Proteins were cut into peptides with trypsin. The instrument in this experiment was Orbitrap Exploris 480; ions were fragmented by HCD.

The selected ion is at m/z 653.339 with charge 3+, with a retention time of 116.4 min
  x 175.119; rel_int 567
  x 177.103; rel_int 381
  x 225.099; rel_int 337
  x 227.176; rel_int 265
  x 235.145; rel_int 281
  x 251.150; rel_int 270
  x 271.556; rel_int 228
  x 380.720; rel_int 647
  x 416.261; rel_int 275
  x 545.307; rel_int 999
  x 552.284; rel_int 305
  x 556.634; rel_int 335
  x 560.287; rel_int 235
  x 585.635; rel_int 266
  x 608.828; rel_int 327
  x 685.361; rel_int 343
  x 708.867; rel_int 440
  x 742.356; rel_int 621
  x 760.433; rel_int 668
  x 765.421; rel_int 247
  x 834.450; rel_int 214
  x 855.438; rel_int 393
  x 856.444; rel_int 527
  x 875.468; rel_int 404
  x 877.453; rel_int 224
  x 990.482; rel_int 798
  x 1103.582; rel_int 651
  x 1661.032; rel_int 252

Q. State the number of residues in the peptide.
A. 17 residues long.

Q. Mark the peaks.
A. y_1 175.119 | y_3 416.261 | y_4 545.307 | y_6 760.433 | y_6++ 380.720 | y_7 875.468 | y_8 990.482 | y_9 1103.582 | y_9++ 552.284 | y_10++ 608.828 | y_12++ 708.867 | y_13++ 765.421 | y_15++ 877.453 | b_7 742.356 | b_8 855.438 | a_2 177.103 | int(SH) 225.099 | int(LL) 227.176 | int(HL) 251.150

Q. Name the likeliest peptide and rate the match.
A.
1) GFSHLEALLDDSKELQR [0.99]

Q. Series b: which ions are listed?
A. b7 and b8.

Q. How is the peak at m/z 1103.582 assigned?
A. m/z 1103.582 is y_9: the last 9 residues (LDDSKELQR), charge 1+.

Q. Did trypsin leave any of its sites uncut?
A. The peptide has 1, after K13.